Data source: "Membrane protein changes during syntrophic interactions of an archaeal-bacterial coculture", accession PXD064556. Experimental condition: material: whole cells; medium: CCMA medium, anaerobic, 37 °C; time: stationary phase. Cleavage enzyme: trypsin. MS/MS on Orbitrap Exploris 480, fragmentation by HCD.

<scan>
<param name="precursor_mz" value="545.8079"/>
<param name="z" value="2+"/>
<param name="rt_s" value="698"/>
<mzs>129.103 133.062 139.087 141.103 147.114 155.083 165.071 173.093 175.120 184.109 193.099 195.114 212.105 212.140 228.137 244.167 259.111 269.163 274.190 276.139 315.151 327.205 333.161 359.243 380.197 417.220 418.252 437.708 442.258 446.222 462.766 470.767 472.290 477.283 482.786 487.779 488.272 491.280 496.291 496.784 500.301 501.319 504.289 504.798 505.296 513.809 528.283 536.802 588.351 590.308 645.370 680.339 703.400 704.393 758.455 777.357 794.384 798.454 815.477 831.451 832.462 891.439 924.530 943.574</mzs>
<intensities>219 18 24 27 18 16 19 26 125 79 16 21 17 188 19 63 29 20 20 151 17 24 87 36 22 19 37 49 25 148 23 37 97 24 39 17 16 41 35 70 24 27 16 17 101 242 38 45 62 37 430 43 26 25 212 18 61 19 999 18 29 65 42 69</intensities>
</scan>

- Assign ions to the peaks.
  175.120: y1; 212.140: b2-CH4SO; 228.137: internal-NI; 259.111: b2-NH3; 269.163: b3-CH4SO; 274.190: y2; 276.139: b2; 315.151: b3-H2O; 327.205: internal-NIV; 333.161: b3; 472.290: y9++; 501.319: y4; 513.809: prec-CH4SO++; 536.802: prec-H2O++; 588.351: y5; 645.370: y6; 758.455: y7; 798.454: y8-NH3; 815.477: y8; 943.574: y9

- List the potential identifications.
  M(+15.99)KGLGSNIVR 0.99